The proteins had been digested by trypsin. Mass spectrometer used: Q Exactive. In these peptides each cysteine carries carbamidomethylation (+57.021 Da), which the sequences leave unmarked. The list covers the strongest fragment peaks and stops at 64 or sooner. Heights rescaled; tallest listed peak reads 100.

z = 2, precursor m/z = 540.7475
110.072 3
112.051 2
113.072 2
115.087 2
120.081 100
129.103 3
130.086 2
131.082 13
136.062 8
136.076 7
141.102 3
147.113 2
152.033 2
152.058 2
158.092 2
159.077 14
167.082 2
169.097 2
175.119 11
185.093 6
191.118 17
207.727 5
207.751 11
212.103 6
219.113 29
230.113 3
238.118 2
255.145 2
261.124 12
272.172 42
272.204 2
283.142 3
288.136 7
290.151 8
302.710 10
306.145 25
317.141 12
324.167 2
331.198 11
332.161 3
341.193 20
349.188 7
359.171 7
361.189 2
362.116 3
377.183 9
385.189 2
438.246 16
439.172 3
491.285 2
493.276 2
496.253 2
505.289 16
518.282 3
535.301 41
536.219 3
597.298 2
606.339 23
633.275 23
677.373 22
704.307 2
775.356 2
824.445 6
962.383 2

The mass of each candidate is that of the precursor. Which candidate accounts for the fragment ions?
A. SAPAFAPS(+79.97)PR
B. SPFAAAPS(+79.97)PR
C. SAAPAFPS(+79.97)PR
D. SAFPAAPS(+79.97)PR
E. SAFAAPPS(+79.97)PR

Answer: E

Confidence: 99%
Peaks accounted for:
120.081: immonium F
131.082: a2
141.102: int AP-CO
158.092: y1-NH3
159.077: b2
169.097: int AP
175.119: y1
191.118: int AF-CO
219.113: int AF
255.145: y2-NH3
272.172: y2
288.136: b3-H2O
290.151: int AFA
306.145: b3
317.141: y5²⁺
341.193: y3-H3PO4
349.188: a4
359.171: b4-H2O
361.189: int AFAA
377.183: b4
438.246: y4-H3PO4
439.172: y3
535.301: y5-H3PO4
536.219: y4
606.339: y6-H3PO4
633.275: y5
677.373: y7-H3PO4
704.307: y6
775.356: y7
824.445: y8-H3PO4